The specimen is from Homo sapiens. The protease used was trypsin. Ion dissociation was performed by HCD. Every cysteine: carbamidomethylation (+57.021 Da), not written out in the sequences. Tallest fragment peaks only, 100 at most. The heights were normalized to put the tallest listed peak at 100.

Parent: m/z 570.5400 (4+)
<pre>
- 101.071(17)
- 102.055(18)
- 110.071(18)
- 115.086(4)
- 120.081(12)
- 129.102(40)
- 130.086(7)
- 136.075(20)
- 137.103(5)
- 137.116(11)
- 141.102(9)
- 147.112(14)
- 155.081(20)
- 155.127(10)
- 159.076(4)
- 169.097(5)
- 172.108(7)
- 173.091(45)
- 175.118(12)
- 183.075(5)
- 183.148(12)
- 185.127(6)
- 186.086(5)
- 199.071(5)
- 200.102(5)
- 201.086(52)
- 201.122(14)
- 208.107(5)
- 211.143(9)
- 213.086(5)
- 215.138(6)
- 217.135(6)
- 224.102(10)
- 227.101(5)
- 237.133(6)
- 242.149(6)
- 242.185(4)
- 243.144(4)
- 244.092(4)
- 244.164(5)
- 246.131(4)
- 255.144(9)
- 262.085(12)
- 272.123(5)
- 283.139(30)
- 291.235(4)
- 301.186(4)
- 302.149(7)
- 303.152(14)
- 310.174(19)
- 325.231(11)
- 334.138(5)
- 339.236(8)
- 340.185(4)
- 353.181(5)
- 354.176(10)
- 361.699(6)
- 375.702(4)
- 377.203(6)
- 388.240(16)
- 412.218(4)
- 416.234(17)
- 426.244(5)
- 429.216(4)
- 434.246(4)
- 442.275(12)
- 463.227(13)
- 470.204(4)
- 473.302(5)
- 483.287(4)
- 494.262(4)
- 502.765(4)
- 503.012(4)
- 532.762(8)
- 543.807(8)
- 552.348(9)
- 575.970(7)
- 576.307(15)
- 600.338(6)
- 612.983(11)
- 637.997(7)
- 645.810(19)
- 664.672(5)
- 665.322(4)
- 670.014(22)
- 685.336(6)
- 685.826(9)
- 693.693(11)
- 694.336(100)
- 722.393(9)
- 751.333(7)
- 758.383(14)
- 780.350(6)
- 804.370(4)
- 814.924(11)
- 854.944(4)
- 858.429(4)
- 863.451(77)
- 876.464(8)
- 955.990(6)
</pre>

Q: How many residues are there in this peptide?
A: 21 residues in total.

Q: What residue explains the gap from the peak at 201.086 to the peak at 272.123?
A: Here the gap is 71.037, a match for alanine (A) with its residue mass of 71.037.

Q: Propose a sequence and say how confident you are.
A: AEAPGQPLKPPEGQEGFSQRR
Match confidence: almost certain

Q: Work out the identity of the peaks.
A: y1 (175.118), y6(2+) (375.702), y9(2+) (532.762), y11(2+) (645.810), y12(2+) (694.336), y12(3+) (463.227), y13(2+) (758.383), y14(2+) (814.924), y15(2+) (863.451), y15(3+) (575.970), y17(2+) (955.990), y18(3+) (670.014), y18(4+) (502.765), y19(3+) (693.693), b2 (201.086), b3 (272.123), y12-H2O(2+) (685.336), y12-NH3(2+) (685.826), y15-NH3(2+) (854.944), b2-H2O (183.075), a2 (173.091), int(AP-CO) (141.102), int(PG) (155.081), int(AP) (169.097), int(PL-CO) (183.148), int(GQ) (186.086), int(PL) (211.143), int(PE) (227.101), int(LK) (242.185), int(PGQ) (283.139), int(EGF) (334.138), int(PLK) (339.236), int(APGQ) (354.176), imm. Q (101.071), imm. E (102.055), imm. F (120.081), y18(4+) iso1 (503.012), y15(3+) iso1 (576.307)